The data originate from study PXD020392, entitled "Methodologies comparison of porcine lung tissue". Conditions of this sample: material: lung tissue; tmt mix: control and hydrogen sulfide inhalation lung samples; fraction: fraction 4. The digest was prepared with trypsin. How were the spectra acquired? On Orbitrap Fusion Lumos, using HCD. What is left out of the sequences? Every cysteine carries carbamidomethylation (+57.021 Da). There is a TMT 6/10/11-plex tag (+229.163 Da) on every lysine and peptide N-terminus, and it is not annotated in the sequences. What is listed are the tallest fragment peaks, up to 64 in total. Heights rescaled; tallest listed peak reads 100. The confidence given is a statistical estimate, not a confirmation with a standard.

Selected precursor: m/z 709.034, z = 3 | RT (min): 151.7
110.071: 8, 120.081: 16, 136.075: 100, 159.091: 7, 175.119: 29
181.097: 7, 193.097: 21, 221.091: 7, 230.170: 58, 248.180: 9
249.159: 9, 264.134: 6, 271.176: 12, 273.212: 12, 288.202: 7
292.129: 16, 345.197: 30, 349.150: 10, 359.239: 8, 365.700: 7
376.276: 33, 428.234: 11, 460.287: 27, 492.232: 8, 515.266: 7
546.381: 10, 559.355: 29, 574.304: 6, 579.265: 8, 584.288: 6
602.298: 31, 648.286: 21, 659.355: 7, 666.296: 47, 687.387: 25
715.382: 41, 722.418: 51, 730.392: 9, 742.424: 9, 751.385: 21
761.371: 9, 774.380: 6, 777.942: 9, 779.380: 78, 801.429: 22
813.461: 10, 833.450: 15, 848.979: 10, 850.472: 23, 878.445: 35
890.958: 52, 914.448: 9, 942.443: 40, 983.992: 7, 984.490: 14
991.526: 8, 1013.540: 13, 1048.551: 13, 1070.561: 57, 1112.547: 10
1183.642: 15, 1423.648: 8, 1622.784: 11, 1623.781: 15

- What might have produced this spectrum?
  M[Oxidation]DSSLYLGYQYVTALR
Match probability: 98%

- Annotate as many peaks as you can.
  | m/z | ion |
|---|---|
| 136.075 | Y immonium |
| 175.119 | y1 |
| 193.097 | internal-GY-CO |
| 221.091 | internal-GY |
| 230.170 | tag ion |
| 264.134 | internal-YQ-CO |
| 271.176 | y2-NH3 |
| 288.202 | y2 |
| 292.129 | internal-YQ |
| 349.150 | internal-GYQ |
| 359.239 | y3 |
| 428.234 | b2-CH4SO |
| 460.287 | y4 |
| 492.232 | b2 |
| 515.266 | b3-CH4SO |
| 559.355 | y5 |
| 579.265 | b3 |
| 602.298 | b4-CH4SO |
| 648.286 | b4-H2O |
| 666.296 | b4 |
| 715.382 | b5-CH4SO |
| 722.418 | y6 |
| 730.392 | y12²⁺ |
| 751.385 | a5 |
| 761.371 | b5-H2O |
| 779.380 | b5 |
| 833.450 | y7-NH3 |
| 850.472 | y7 |
| 878.445 | b6-CH4SO |
| 914.448 | a6 |
| 942.443 | b6 |
| 991.526 | b7-CH4SO |
| 1013.540 | y8 |
| 1048.551 | b8-CH4SO |
| 1070.561 | y9 |
| 1112.547 | b8 |
| 1183.642 | y10 |

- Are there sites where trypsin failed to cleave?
  Count: 0.

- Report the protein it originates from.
  Serotransferrin (TF, P09571), residues 313 to 328; the same sequence is also encoded elsewhere (other genes: 30).

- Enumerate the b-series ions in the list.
  b2, b3, b4, b5, b6 and b8.